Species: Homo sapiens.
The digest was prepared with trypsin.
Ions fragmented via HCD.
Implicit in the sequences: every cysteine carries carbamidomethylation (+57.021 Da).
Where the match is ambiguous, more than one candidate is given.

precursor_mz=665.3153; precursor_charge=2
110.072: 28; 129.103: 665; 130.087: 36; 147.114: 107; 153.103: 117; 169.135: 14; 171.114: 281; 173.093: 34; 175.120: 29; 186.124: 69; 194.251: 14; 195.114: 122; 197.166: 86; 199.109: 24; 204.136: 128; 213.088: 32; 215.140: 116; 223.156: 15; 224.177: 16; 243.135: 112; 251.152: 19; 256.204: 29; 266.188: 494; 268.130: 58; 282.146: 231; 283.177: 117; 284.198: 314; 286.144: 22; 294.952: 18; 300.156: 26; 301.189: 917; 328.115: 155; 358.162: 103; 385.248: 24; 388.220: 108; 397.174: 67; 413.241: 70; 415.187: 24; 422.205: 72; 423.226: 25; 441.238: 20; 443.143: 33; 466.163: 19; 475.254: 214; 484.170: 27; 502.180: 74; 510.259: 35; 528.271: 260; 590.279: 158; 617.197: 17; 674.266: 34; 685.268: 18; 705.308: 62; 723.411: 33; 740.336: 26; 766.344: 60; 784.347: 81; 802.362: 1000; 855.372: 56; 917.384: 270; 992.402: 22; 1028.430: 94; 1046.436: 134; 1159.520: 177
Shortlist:
1. [+42.0106]-KLEDPDDSSPGK: 99%
Mods: acetylation on the N-terminus
Elemental formula: C55H88N14O24
Bond coverage: 11 of 11
Protein's organism: Homo sapiens
Neutral mass: 1328.616 Da
Order not fixed by the main ion series: none
Marked peaks: 129.103 = y1-H2O; 130.087 = y1-NH3; 147.114 = y1; 171.114 = b1; 186.124 = y2-H2O; 204.136 = y2; 213.088 = int DP; 215.140 = int LE-CO; 243.135 = int LE; 256.204 = a2; 266.188 = b2-H2O; 283.177 = y3-H2O; 284.198 = b2; 301.189 = y3; 328.115 = int DPD; 358.162 = int LED; 385.248 = a3; 388.220 = y4; 413.241 = b3; 443.143 = int DPDD; 475.254 = y5; 502.180 = int PDDSS; 510.259 = b4-H2O; 528.271 = b4; 590.279 = y6; 705.308 = y7; 784.347 = y8-H2O; 802.362 = y8; 855.372 = b7; 917.384 = y9; 1028.430 = y10-H2O; 1046.436 = y10; 1159.520 = y11